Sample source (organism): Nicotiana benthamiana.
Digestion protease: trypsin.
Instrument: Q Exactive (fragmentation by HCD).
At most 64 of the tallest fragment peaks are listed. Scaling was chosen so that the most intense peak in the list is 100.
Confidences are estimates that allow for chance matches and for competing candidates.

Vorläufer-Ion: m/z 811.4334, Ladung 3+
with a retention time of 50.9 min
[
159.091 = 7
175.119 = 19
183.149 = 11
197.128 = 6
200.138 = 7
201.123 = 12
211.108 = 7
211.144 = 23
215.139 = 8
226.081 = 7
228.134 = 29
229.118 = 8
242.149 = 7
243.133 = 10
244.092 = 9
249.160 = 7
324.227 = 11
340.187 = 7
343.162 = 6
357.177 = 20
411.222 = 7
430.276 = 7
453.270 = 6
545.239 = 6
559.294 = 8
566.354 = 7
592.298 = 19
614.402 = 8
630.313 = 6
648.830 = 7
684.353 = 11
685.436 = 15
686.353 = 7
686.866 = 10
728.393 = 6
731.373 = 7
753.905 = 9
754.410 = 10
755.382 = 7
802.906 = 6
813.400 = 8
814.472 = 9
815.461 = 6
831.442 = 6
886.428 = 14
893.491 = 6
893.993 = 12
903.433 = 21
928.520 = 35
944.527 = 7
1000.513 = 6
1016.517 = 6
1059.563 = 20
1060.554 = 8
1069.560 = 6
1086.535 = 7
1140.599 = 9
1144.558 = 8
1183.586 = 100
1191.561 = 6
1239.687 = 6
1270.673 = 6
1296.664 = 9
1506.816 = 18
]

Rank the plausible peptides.
LNEVDIIEPLIPSIMSNLEHR
Confidence: near certain, 99%

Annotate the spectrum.
mz,ion
175.119,y1
200.138,a2
211.108,b2-NH3
228.134,b2
324.227,int. PLI
340.187,int. IEP
343.162,int. NEV
357.177,b3
453.270,int. IIEP
592.298,y10 2+
648.830,y11 2+
684.353,b6
753.905,y13 2+
754.410,y13 2+ isotope
755.382,y6
886.428,y7
1086.535,y9
1183.586,y10
1296.664,y11
1506.816,y13

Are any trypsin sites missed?
Missed sites: 0.